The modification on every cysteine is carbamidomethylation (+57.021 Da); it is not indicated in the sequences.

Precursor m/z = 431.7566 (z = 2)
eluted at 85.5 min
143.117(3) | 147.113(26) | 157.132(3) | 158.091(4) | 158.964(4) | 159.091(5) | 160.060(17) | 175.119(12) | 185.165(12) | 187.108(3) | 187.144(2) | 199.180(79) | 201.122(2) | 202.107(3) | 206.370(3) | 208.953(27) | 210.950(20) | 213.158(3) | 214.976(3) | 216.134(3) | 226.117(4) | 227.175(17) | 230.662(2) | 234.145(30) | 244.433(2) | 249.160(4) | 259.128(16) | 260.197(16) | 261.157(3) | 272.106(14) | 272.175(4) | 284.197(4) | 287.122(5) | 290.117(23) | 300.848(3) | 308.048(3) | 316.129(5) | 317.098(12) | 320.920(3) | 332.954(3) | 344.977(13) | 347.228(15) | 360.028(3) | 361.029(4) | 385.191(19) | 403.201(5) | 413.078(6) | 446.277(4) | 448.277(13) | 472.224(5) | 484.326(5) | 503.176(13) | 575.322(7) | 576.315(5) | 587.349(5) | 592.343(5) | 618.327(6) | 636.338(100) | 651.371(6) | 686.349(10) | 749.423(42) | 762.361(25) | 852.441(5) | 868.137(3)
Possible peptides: {"ILGMTLSK": "near certain, 99%"}
Mods: none
Matched intensity: 52%
Bond coverage: 7 of 7
Source protein: histidine kinase (B9G79_11280, A0A1Z3N9I2)
Protein positions: 267-274
Species: Bdellovibrio bacteriovorus
Observed mass: 861.499 Da
Order not fixed by the main ion series: none
Peaks accounted for: 147.113 (y_1), 234.145 (y_2), 347.228 (y_3), 448.277 (y_4), 636.338 (y_6), 749.423 (y_7), 227.175 (b_2), 284.197 (b_3), 216.134 (y_2-H2O), 618.327 (y_6-H2O), 199.180 (a_2), 201.122 (int. LS), 272.106 (int. GMT-H2O), 290.117 (int. GMT), 403.201 (int. LGMT)

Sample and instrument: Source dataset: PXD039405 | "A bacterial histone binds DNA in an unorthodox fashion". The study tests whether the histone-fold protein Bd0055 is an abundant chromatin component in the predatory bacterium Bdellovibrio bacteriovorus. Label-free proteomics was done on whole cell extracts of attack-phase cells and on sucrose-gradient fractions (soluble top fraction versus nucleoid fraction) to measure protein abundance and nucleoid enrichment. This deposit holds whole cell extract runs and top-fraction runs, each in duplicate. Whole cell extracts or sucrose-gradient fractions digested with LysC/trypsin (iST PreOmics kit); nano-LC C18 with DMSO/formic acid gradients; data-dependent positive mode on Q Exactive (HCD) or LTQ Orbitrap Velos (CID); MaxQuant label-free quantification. The sample: organism: Bdellovibrio bacteriovorus; material: cells; extract: whole cell extract; method: Q Exactive, HCD, 120 min gradient. The enzyme used for digestion was trypsin. Note that fragmentation was by HCD.